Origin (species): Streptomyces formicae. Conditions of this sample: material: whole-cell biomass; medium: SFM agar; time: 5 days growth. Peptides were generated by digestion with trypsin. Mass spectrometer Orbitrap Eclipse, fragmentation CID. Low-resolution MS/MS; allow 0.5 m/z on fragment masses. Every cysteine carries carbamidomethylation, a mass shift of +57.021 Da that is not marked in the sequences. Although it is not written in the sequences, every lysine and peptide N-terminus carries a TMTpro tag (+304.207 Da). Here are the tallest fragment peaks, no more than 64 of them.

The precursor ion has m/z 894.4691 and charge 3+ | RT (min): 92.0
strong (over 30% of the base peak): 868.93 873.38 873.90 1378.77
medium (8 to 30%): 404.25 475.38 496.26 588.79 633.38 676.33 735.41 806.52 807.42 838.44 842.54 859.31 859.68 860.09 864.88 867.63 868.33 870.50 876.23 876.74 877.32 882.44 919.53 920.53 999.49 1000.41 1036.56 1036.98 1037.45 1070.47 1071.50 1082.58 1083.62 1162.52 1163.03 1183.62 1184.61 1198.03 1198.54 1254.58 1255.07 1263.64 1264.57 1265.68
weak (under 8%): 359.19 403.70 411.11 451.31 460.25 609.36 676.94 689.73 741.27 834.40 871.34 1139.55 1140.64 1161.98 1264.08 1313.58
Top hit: VAPYALYGTEELAENM(ox)LHALR (prob. 99%)
PTMs: oxidation on M16 | Precursor error: -0.0 ppm | Explained intensity: 45% | Cleavages seen: 15 of 20 | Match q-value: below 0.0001 | Source protein: Ribulose-5-phosphate 4-epimerase-related epimerase and aldolase (KY5_1763c, A0A291Q4W4) | Location: 145-165 | Taxon: Streptomyces formicae | Precursor neutral mass: 2680.385 Da | Order not shown by the fragments: P3-Y4, G8-E11, N15-M16
Fragment annotation: y3 359.19, y4 496.26, y5 609.36, y7 870.50, y8 999.49, y9 1070.47, y10 1183.62, b1 404.25, b2 475.38, b4 735.41, b5 2+ 403.70, b6 919.53, b6 2+ 460.25, b7 1082.58, b16 2+ 1037.45, b18 2+ 1162.52, b19 2+ 1198.03, b20 2+ 1254.58, b10-H2O 2+ 676.33, b5 or b12 2+ 806.52, y15-H2O 2+ or y15-NH3 2+ 873.38, y7 M+1 871.34, y8 M+1 1000.41, y9 M+1 1071.50, b7 M+1 1083.62, y10 M+1 1184.61